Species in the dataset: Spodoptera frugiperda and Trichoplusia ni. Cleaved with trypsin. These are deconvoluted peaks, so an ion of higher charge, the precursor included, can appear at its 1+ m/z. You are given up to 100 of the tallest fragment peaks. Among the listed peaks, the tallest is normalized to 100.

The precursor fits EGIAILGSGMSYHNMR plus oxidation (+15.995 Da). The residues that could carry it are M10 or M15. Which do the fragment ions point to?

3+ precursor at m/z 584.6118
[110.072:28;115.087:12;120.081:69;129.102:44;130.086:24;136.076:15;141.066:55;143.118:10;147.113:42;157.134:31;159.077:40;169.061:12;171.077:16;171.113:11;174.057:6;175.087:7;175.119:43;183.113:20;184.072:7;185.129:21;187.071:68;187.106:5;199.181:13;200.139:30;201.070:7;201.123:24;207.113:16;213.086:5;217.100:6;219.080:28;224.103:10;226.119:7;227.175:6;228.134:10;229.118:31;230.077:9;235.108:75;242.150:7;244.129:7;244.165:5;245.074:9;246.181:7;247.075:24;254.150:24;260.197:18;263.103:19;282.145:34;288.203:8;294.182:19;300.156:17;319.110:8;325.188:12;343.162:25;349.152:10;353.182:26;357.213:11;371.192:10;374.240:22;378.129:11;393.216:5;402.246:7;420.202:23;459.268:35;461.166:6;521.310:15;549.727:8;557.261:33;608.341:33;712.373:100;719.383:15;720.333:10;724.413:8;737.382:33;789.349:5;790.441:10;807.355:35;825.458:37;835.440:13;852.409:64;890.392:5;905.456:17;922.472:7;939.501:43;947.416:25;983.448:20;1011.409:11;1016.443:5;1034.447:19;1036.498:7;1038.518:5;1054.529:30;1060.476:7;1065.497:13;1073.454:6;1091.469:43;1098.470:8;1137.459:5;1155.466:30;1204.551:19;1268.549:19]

y3 at 420.202, y4 at 557.261 and y6 at 807.355 can be explained by M10 but not by M15. It sits on M10: EGIAILGSGM[Oxidation]SYHNMR.

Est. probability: 99%
Assignments:
110.07,Imm-H
136.08,Imm-Y
159.08,a2
169.06,b2-H2O
175.12,y1
187.07,b2
242.15,int GIA
282.15,b3-H2O
300.16,b3
353.18,b4-H2O
371.19,b4
420.20,y3
549.73,y9^2
557.26,y4
807.36,y6
890.39,y7-CH4SO
947.42,y8-CH4SO
1011.41,y8
1034.45,y9-CH4SO
1091.47,y10-CH4SO
1137.46,y10-H2O
1155.47,y10
1204.55,y11-CH4SO
1268.55,y11